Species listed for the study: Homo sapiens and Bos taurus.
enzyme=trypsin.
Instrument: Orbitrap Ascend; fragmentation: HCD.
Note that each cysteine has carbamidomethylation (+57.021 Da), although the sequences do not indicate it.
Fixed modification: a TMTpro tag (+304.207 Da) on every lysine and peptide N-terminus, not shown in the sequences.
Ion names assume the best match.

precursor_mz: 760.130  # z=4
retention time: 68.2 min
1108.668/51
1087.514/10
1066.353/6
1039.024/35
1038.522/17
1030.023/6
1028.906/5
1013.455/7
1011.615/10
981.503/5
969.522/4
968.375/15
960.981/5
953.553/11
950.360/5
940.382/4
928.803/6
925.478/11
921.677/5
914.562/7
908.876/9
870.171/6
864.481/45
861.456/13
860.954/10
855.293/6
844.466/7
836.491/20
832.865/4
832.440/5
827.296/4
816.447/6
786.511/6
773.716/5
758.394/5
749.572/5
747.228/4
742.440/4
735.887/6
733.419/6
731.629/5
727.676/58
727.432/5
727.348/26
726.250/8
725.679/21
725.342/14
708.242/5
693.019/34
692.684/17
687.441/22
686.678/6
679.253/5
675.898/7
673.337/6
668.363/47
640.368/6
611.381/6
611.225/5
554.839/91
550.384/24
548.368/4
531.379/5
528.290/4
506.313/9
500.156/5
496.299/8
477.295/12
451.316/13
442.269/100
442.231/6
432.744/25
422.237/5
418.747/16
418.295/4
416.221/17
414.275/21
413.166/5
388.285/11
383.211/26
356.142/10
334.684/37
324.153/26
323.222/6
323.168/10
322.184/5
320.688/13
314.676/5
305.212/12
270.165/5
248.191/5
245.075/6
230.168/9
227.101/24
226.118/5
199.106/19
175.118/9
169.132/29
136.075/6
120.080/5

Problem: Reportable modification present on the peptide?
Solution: Yes. Modification(s): phosphorylation on S10.

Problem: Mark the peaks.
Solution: 550.384 = y(2)+ +KV, 687.441 = y(3)+ +H, 786.511 = y(4)+ +V, 914.562 = y(5)+ +Q, 1011.615 = y(6)+ +P, 506.313 = y(6)++, 1108.668 = y(7)+ +P, 554.839 = y(7)++, 611.381 = y(8)++ +L, 675.898 = y(9)++ +E, 733.419 = y(10)++ +D, 1087.514 = y(16)++, 725.342 = y(16)+++, 442.269 = b(1)+ +H, 270.165 = b(2)++ +P, 668.363 = b(3)+ +E, 334.684 = b(3)++, 383.211 = b(4)++ +P, 864.481 = b(5)+ +V, 432.744 = b(5)++, 908.876 = b(13)++, 832.440 = y(12)-H3PO4++, 860.954 = y(13)-H3PO4++, 925.478 = y(14)-H3PO4++, 1038.522 = y(16)-H3PO4++, 673.337 = b(10)-H3PO4++, 414.275 = a(1)+, 640.368 = a(3)+, 836.491 = a(5)+, 199.106 = int. PE-CO, 226.118 = int. PQ, 227.101 = int. PE, 245.075 = int. ED, 323.168 = int. PPQ, 324.153 = int. PEP, 356.142 = int. PEE, 413.166 = int. PEEG, 422.237 = int. PPQV, 305.212 = tag ion, 725.679 = y(16)+++ iso1, 861.456 = y(13)-H3PO4++ iso1, 1039.024 = y(16)-H3PO4++ iso1

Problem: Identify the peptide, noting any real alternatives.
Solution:
* HPEPVPEEGS(+79.97)EDELPPQVHKV (99%)

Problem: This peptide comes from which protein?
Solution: Autophagy-related protein 9A (ATG9A, Q7Z3C6, Homo sapiens), residues 819 to 839; it is shared, with other genes numbering 1.

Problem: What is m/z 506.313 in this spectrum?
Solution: m/z 506.313 represents y(6)++, namely the last 6 residues (PQVHKV), charge 2+.

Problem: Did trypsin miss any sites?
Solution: 1 left uncut: after K20.

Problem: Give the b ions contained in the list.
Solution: b1, b2, b3, b4, b5 and b13.